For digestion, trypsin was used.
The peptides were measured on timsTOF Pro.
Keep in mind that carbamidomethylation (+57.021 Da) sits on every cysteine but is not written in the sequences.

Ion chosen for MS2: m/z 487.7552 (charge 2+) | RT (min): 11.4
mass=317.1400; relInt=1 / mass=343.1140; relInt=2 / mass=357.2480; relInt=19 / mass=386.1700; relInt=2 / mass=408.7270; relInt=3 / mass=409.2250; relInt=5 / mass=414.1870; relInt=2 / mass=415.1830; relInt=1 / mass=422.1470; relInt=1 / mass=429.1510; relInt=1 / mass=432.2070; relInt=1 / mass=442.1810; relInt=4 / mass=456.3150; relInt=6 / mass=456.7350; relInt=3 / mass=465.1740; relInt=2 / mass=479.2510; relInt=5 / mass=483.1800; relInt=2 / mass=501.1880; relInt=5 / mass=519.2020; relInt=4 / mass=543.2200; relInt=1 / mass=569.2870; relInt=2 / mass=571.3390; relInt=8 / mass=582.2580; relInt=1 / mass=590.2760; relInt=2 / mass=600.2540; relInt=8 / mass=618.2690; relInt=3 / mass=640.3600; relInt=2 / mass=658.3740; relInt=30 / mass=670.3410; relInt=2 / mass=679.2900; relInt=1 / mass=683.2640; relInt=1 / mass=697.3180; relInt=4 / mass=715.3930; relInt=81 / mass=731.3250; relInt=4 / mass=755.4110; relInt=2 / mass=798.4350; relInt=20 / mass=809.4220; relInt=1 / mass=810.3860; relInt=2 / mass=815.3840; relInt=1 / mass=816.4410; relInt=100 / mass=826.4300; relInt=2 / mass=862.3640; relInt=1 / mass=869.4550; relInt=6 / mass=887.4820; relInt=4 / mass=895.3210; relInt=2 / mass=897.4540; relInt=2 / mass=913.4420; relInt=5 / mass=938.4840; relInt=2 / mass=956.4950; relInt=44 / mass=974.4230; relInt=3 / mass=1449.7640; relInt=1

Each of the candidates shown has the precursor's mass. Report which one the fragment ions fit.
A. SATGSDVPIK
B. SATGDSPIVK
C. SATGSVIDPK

The answer is A. b and y ions that find a matching peak: 11 for A, 8 for B and 7 for C.

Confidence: confident, 99%
Fragment matches: {"b4": 317.1400, "y3": 357.2480, "b5-18": 386.1700, "y8^2": 408.7270, "y4": 456.3150, "prec-17^2": 479.2510, "b6-18": 501.1880, "b6": 519.2020, "y5": 571.3390, "a7": 590.2760, "b7-18": 600.2540, "b7": 618.2690, "y6-18": 640.3600, "y6": 658.3740, "b8-18": 697.3180, "y7": 715.3930, "y8-18": 798.4350, "b9-18": 810.3860, "y8": 816.4410, "y9": 887.4820}